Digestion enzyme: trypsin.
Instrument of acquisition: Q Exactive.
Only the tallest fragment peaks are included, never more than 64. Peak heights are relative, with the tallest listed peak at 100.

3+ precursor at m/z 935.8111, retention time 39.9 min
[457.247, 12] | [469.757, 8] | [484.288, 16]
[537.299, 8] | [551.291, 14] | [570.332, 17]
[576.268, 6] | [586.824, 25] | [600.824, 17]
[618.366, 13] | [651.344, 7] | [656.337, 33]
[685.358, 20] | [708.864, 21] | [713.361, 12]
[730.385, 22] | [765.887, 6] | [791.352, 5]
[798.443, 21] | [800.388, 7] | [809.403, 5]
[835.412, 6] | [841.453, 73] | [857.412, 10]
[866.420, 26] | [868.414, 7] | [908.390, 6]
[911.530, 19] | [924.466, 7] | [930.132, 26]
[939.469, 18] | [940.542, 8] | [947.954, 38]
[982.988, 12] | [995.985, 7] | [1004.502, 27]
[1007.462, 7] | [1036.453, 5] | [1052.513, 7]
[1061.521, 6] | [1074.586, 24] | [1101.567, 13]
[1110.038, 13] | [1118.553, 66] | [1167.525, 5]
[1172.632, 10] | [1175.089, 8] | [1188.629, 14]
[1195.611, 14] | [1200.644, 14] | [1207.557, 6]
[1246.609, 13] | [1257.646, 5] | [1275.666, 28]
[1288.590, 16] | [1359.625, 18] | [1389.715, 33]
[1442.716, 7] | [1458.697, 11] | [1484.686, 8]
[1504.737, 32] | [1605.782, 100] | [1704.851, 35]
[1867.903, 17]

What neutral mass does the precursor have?
Mass (neutral) 2804.411 Da, computed as (m/z − 1.00728) × 3.

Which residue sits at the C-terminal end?
Lysine (K)

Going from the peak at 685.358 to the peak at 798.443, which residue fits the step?
Gap: 113.085 | Match: leucine or isoleucine (L/I) | Residue mass: 113.084

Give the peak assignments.
457.247 (y3), 469.757 (b9^2), 484.288 (b4), 551.291 (b10^2), 570.332 (y4), 576.268 (internal-PYVTD), 600.824 (b11^2), 651.344 (b12^2), 656.337 (b6), 685.358 (y5), 708.864 (b13^2), 713.361 (b7), 765.887 (b14^2), 798.443 (y6), 800.388 (b15-18^2), 809.403 (b15^2), 841.453 (b8), 857.412 (b16-18^2), 866.420 (b16^2), 911.530 (y7), 930.132 (precursor-17^3), 947.954 (b17^2), 982.988 (y16^2), 995.985 (b18-17^2), 1004.502 (b18^2), 1052.513 (b19-17^2), 1074.586 (y8), 1101.567 (b10), 1110.038 (b20-17^2), 1118.553 (b20^2), 1175.089 (b21^2), 1188.629 (y9), 1200.644 (b11), 1257.646 (y10-18), 1275.666 (y10), 1389.715 (y11), 1504.737 (y12), 1605.782 (y13), 1704.851 (y14), 1867.903 (y15)

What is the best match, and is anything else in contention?
LRVDGDGKPYVTDNSNYIIDLYFK
Reliability: very strong

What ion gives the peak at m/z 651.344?
m/z 651.344 corresponds to b12^2, i.e. the first 12 residues (LRVDGDGKPYVT), charge 2+.

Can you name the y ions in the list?
y3, y4, y5, y6, y7, y8, y9, y10, y11, y12, y13, y14, y15 and y16.

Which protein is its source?
Probable ribose-5-phosphate isomerase 3, chloroplastic (RPI3, Q9S726), residues 208 to 231 (other genes whose proteins hold it: 1).

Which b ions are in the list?
b4, b6, b7, b8, b9, b10, b11, b12, b13, b14, b15, b16, b17, b18, b20 and b21.